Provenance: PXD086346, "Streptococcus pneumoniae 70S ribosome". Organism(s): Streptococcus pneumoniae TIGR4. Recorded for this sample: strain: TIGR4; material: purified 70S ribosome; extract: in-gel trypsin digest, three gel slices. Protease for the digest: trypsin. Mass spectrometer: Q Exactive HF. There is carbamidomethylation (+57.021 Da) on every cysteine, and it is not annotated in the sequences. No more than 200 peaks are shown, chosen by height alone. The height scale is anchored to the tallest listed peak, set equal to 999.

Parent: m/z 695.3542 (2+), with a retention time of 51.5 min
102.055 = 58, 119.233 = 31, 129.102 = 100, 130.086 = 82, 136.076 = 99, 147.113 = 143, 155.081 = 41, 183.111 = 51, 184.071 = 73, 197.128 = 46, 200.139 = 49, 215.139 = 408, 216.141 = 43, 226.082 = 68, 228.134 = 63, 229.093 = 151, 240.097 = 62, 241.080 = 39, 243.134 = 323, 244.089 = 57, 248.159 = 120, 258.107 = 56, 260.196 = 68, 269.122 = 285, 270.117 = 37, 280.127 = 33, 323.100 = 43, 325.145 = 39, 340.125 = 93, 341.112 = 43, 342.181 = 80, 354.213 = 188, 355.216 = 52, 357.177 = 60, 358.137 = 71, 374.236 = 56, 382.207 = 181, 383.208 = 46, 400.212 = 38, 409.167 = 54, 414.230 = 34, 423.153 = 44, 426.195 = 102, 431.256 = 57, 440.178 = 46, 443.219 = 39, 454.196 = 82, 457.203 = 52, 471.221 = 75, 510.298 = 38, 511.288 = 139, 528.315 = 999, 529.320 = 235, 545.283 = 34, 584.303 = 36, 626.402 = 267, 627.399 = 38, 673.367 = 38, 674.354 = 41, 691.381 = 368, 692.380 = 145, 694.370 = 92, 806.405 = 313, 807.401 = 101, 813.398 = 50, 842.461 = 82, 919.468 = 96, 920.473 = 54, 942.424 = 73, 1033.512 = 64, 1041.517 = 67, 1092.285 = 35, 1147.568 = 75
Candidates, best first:
#1 IENNLDYPGNIK: high, 99%
Elemental formula: C61H96N16O21
Mass error: +0.2 ppm
Explained intensity: 67%
Bond coverage: 10 of 11
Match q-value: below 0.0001
Measured neutral mass: 1388.694 Da
Residues whose order the peaks leave open: I1-E2
Labelled peaks:
- 102.055: Imm-E
- 129.102: y1-H2O
- 130.086: y1-NH3
- 136.076: Imm-Y
- 147.113: y1
- 155.081: int PG
- 200.139: int NL-CO
- 215.139: a2
- 216.141: a2 13C
- 228.134: int NL
- 229.093: int NN
- 243.134: b2
- 260.196: y2
- 269.122: int PGN
- 340.125: int ENN-H2O
- 357.177: b3
- 358.137: int ENN
- 374.236: y3
- 382.207: int PGNI
- 383.208: int PGNI 13C
- 414.230: y4-NH3
- 431.256: y4
- 454.196: b4-NH3
- 457.203: int NNLD
- 471.221: b4
- 511.288: y5-NH3
- 528.315: y5
- 529.320: y5 13C
- 584.303: b5
- 674.354: y6-NH3
- 691.381: y6
- 692.380: y6 13C
- 806.405: y7
- 942.424: b8-NH3
- 1147.568: y10